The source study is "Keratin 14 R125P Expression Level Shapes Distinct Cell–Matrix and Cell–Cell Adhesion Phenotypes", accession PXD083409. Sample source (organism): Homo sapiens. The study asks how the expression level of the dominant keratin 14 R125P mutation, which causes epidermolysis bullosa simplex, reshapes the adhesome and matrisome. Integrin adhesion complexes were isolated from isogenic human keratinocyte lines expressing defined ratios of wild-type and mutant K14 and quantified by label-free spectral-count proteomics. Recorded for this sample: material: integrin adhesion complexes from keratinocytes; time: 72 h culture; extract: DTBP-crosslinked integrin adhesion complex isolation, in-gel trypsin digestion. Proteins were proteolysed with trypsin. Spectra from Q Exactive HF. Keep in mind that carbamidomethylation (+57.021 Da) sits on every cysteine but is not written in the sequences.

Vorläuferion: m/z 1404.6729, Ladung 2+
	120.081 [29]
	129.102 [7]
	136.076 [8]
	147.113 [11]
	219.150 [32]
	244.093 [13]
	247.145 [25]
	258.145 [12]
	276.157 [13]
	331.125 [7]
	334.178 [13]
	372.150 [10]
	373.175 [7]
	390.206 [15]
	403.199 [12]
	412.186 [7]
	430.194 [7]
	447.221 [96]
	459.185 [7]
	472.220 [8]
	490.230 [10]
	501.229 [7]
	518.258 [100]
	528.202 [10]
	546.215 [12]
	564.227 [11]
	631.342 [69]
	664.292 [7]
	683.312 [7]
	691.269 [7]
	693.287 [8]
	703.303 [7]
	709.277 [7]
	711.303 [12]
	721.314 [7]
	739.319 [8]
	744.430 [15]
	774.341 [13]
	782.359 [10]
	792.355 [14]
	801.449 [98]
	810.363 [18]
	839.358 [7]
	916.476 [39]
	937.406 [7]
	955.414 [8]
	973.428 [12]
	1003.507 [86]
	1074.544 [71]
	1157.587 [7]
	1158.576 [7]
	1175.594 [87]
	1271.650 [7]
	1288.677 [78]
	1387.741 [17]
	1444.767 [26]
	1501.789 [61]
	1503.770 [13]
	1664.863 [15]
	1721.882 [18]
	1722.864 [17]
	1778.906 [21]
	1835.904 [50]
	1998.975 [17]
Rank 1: FVSSSSSGAYGGGYGGVLTASDGLLAGNEK
Confidence in the match: 99%
PTMs: none; Chemical formula: C121H186N32O45; Monoisotopic mass: 2807.3250 Da; Error: +2.2 ppm; Explained intensity: 87%; Backbone bonds with an ion: 22 of 29; Species: Homo sapiens; Stretches of unproven order: F1-V2, S4-A9, G27-N28
Fragment matches: 147.113: y1, 276.157: y2, 447.221: y4, 518.258: y5, 631.342: y6, 744.430: y7, 801.449: y8, 916.476: y9, 1003.507: y10, 1074.544: y11, 1175.594: y12, 1288.677: y13, 1387.741: y14, 1444.767: y15, 1501.789: y16, 1664.863: y17, 1721.882: y18, 1778.906: y19, 1835.904: y20, 1998.975: y21, 247.145: b2, 334.178: b3, 810.363: b9, 973.428: b10, 129.102: y1-H2O, 258.145: y2-H2O, 373.175: y3-NH3, 430.194: y4-NH3, 501.229: y5-NH3, 1157.587: y12-H2O, 1158.576: y12-NH3, 1271.650: y13-NH3, 403.199: b4-H2O, 490.230: b5-H2O, 664.292: b7-H2O, 721.314: b8-H2O, 792.355: b9-H2O, 955.414: b10-H2O, 219.150: a2, 244.093: int. NE, 331.125: int. ASDG, 372.150: int. AGNE, 120.081: Imm-F, 136.076: Imm-Y